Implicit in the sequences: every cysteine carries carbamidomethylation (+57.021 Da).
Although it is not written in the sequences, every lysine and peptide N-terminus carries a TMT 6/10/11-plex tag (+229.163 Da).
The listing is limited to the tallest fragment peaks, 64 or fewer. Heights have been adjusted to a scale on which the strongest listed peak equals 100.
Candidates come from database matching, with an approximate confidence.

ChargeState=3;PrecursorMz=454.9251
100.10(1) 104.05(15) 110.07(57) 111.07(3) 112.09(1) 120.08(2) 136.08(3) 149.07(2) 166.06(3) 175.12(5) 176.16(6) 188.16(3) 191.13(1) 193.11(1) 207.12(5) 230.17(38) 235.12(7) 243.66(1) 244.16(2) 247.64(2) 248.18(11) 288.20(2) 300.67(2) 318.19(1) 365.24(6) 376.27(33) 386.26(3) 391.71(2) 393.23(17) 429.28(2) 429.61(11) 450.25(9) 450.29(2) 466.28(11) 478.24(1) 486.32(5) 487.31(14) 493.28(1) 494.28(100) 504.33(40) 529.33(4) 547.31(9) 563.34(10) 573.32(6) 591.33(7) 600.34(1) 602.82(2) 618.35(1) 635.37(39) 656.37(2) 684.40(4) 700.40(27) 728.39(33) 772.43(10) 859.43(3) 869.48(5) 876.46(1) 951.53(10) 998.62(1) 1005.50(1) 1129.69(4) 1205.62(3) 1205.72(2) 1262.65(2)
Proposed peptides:
1. YTPHMQK (99%)
Modifications: only the fixed ones
Elemental formula: C56[13C]8H101N13[15N]2O15S
Precursor mass error: +0.2 ppm
Cleavages seen: 6 of 6
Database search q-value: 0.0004
Source protein: Ig-like domain-containing protein (NEMVEDRAFT_v1g241045, A7RVU5)
Peak annotations:
376.27  y(1)
504.33  y(2)
635.37  y(3)
318.19  y(3)²⁺
772.43  y(4)
869.48  y(5)
393.23  b(1)
494.28  b(2)
591.33  b(3)
728.39  b(4)
859.43  b(5)
486.32  y(2)-H2O
487.31  y(2)-NH3
244.16  y(2)-NH3²⁺
618.35  y(3)-NH3
573.32  b(3)-H2O
365.24  a(1)
466.28  a(2)
563.34  a(3)
700.40  a(4)
207.12  int PH-CO
235.12  int PH
104.05  imm(M)
110.07  imm(H)
136.08  imm(Y)
230.17  cleaved tag
111.07  imm(H) isotope

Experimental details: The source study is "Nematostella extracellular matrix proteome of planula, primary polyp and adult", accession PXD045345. organism=Nematostella vectensis. The sample: material: decellularized mesoglea (extracellular matrix). Digest: trypsin. The peptides were measured on Q Exactive.